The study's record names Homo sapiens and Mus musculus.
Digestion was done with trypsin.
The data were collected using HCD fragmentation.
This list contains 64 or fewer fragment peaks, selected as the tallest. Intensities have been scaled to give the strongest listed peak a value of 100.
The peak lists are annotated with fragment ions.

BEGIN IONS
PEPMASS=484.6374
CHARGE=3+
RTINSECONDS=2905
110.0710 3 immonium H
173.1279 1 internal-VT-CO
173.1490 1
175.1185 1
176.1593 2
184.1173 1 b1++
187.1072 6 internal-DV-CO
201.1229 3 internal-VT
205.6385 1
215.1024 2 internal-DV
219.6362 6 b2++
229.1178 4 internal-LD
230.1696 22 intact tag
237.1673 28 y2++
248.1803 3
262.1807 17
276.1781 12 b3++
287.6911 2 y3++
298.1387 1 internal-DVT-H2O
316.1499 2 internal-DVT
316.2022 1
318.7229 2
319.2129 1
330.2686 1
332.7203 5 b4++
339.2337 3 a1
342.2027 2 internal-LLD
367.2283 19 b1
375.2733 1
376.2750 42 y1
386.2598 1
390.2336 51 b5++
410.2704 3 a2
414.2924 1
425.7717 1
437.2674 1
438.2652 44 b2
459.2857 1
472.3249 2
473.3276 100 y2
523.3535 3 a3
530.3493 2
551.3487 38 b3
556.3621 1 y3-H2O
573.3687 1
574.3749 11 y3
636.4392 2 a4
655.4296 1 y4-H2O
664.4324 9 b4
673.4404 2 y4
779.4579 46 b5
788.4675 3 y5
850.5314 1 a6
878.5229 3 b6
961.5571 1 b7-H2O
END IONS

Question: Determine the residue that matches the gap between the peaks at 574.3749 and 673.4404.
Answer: Observed 99.0655, residue mass 99.0684, matched to valine (V).

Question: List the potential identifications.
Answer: [+229.1629]-HALLDVTPK[+229.1629]
Confidence: confident
Lower-ranked matches: none

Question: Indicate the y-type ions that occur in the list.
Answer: y1, y2, y3, y4 and y5.